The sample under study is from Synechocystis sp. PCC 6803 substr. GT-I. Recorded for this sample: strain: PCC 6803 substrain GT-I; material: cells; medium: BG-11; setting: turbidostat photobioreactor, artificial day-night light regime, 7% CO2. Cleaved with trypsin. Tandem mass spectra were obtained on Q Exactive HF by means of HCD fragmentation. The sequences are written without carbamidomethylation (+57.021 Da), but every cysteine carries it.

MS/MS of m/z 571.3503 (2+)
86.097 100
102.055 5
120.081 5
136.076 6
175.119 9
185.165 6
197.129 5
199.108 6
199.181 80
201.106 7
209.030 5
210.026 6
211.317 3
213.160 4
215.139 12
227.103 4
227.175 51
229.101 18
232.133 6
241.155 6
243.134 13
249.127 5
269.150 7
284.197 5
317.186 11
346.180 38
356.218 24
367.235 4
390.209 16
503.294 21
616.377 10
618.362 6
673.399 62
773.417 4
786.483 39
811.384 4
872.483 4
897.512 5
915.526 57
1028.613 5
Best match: LLELGLLTNR, confident, 99%
PTMs: none
Calculated mass: 1140.6867 Da
Error: -0.5 ppm
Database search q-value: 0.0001
Source protein: histidine kinase (sll1334, P74537)
Location: 32-41
Taxon: Synechocystis sp.
Neutral mass: 1140.686 Da
Stretches of unproven order: T8-N9
Ion assignments:
L/I immonium: 86.097
E immonium: 102.055
y1: 175.119
internal LT-H2O: 197.129
a2: 199.181
internal LT: 215.139
b2: 227.175
internal LE: 243.134
internal LGL: 284.197
b3: 356.218
y3: 390.209
y4: 503.294
y5: 616.377
y6: 673.399
y7: 786.483
y8-H2O: 897.512
y8: 915.526
y9: 1028.613